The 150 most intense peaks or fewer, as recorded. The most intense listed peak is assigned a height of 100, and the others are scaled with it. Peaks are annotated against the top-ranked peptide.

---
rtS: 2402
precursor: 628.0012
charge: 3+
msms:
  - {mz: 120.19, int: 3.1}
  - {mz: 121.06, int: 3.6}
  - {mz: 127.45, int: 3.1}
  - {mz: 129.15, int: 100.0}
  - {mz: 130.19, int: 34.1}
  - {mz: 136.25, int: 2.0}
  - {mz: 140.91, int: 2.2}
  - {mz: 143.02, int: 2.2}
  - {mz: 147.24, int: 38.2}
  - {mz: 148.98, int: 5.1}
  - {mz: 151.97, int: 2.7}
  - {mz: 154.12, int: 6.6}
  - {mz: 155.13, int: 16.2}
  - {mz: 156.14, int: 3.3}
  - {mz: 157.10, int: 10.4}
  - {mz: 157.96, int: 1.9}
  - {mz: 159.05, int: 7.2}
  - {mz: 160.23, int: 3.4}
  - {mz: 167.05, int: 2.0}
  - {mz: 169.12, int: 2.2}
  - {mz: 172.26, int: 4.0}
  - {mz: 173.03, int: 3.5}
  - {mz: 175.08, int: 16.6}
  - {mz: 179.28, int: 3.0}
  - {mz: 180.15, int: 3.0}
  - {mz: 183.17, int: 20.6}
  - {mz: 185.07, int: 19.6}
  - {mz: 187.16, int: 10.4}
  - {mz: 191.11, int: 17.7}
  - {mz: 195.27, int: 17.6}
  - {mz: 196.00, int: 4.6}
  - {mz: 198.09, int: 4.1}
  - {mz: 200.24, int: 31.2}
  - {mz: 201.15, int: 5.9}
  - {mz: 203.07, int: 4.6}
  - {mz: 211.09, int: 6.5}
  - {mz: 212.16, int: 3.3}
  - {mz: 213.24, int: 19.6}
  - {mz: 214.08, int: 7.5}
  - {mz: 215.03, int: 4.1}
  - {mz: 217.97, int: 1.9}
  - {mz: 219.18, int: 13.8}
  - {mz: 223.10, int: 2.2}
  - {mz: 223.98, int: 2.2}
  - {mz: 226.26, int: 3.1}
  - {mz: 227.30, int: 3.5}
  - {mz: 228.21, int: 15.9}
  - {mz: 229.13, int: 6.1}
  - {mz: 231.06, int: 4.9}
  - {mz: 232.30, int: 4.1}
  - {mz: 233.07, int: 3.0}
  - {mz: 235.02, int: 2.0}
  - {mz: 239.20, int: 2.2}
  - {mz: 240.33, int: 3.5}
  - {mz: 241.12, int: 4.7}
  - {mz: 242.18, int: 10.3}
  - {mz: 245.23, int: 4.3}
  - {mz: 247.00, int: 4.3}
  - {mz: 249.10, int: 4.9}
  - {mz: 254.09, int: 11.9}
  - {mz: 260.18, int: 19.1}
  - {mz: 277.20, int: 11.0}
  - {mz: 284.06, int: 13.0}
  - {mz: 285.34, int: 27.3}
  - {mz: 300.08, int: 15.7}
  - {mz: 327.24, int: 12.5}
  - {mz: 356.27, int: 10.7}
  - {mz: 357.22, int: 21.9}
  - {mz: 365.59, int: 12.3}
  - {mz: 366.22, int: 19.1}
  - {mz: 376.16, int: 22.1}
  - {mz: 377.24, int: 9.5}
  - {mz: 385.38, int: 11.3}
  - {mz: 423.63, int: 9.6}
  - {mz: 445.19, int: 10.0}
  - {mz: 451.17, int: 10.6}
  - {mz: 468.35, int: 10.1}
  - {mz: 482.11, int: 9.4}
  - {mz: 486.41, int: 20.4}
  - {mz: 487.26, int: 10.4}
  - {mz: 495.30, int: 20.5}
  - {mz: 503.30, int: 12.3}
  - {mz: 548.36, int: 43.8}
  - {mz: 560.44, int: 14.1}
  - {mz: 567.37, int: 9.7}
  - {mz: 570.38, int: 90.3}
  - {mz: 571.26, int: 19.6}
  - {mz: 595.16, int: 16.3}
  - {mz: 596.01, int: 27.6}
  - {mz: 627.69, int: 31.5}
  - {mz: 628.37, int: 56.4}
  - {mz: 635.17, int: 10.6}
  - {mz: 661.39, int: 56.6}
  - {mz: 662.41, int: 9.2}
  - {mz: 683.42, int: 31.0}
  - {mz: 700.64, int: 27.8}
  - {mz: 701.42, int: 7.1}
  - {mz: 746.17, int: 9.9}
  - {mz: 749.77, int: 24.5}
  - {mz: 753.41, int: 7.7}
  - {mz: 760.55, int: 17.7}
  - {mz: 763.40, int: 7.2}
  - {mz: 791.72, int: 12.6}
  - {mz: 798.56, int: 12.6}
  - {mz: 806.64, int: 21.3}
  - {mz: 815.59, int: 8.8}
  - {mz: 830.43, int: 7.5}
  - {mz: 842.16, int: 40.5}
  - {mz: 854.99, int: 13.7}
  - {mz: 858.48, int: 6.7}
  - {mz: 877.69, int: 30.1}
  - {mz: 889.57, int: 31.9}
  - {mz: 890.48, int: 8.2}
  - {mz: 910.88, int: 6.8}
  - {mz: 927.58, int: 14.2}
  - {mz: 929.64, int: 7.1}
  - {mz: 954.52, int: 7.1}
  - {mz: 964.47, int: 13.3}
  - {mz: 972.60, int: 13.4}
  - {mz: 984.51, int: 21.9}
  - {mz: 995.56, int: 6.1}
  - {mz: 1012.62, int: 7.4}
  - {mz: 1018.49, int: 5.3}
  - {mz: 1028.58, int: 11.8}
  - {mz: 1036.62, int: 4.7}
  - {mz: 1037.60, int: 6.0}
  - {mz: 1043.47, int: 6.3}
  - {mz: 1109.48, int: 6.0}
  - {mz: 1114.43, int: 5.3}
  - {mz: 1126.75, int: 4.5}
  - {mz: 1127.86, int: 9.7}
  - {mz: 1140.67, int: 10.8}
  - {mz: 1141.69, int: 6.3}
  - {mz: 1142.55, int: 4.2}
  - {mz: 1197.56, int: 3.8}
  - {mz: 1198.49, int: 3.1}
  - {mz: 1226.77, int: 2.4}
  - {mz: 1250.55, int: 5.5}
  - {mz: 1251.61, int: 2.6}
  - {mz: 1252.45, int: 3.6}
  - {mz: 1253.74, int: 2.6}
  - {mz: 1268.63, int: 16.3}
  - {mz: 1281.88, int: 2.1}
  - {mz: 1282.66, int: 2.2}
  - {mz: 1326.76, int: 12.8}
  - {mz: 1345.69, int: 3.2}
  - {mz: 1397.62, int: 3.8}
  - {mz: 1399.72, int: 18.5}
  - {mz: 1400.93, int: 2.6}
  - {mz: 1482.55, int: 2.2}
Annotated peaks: y_1 147.24, y_2 260.18, y_3 357.22, y_4 486.41, y_9 1140.67, y_10 1268.63, y_10²⁺ 635.17, y_11 1399.72, y_11²⁺ 700.64, y_13²⁺ 806.64, y_14²⁺ 842.16, y_15²⁺ 877.69, b_2 200.24, b_11 1281.88, y_1-H2O 129.15, y_4-H2O 468.35, b_2-NH3 183.17, a_2 172.26, y_2-H2O or b_5²⁺ 242.18, y_9+i 1141.69
Candidate: KAAIVMQYYRGDEPLK (prob. 99%)
Elemental formula: C85H136N22O24S
Theoretical neutral mass: 1880.9819 Da
Mass error: -0.0 ppm
Taxon: Mycolicibacterium smegmatis
Observed mass: 1880.982 Da
Order not shown by the fragments: I4-V5, Y8-G11

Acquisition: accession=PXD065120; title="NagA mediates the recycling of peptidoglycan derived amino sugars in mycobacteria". The sample material stems from Mycolicibacterium smegmatis. Sample details: material: whole cells; medium: Middlebrook 7H9; time: mid-exponential phase (OD600 0.8); genotype: wild type. Digestion: trypsin. Spectra from Orbitrap Fusion. Fragments were measured at unit resolution, so match them within 0.5 m/z.